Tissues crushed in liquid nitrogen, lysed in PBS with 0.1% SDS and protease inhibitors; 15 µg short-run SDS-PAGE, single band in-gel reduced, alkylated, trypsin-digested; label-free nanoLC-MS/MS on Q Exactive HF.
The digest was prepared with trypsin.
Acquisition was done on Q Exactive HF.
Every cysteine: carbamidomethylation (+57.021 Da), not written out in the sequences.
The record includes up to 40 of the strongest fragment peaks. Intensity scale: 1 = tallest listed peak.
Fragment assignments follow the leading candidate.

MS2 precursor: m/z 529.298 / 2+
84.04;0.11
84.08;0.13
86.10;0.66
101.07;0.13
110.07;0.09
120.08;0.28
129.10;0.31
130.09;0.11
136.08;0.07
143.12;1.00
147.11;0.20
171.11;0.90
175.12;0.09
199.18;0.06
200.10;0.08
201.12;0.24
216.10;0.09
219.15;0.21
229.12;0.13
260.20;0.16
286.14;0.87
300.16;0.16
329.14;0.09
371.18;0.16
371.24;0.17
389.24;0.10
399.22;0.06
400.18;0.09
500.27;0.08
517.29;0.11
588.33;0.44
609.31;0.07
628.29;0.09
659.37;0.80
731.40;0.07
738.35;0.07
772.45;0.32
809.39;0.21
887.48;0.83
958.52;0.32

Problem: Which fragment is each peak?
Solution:
147.11 y1+
260.20 y2+
389.24 y3+
517.29 y4+
588.33 y5+
659.37 y6+
772.45 y7+
887.48 y8+
958.52 y9+
171.11 b2+
286.14 b3+
399.22 b4+
129.10 y1-H2O+
130.09 y1-NH3+
500.27 y4-NH3+
143.12 a2+
200.10 int. AQ
201.12 int. DL-CO
229.12 int. DL
300.16 int. ADL
329.14 int. AQE
400.18 int. AAQE
84.04 imm. E-H2O
84.08 imm. K-NH3
86.10 imm. L/I
101.07 imm. Q

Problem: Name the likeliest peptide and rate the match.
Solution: VADLAAQELK - high